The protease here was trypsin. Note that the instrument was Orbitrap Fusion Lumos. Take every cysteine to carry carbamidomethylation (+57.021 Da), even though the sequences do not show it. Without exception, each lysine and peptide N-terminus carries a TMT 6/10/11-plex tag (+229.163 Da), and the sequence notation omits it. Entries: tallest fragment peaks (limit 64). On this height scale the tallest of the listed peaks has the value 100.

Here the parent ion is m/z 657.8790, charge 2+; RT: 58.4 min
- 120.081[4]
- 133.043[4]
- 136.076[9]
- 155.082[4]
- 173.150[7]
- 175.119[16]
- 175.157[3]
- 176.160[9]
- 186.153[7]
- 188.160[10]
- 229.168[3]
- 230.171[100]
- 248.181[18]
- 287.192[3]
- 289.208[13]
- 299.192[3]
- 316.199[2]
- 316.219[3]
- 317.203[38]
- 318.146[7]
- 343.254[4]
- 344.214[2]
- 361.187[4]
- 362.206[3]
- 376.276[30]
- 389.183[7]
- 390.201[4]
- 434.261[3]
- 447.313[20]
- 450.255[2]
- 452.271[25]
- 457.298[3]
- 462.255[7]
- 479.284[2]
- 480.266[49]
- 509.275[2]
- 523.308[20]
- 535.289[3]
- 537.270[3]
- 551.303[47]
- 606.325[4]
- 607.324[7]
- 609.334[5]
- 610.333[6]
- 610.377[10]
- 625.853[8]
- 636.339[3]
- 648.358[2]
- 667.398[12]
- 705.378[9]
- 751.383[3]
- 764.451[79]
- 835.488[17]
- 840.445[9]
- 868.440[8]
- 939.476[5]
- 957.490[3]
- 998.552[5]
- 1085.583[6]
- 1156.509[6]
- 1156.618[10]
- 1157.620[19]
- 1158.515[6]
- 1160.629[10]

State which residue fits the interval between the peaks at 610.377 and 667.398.
The gap amounts to 57.021; the matching residue is glycine (G) at residue mass 57.021.

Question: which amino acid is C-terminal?
Lysine, written K.

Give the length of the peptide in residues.
Length: 8 residues.

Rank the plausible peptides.
SYAPGYAK 99%

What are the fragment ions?
| m/z | ion |
|---|---|
| 230.171 | whole tag |
| 764.451 | y(5) |
| 480.266 | b(2) |
| 551.303 | b(3) |
| 317.203 | b(1) |
| 376.276 | y(1) |
| 452.271 | a(2) |
| 523.308 | a(3) |
| 447.313 | y(2) |
| 835.488 | y(6) |
| 289.208 | a(1) |
| 667.398 | y(4) |
| 610.377 | y(3) |
| 136.076 | Y immonium |
| 705.378 | b(5) |
| 840.445 | a(6) |
| 868.440 | b(6) |
| 318.146 | int PGY |
| 462.255 | b(2)-H2O |
| 389.183 | int YAPG |
| 939.476 | b(7) |
| 998.552 | y(7) |
| 155.082 | int PG |
| 648.358 | b(4) |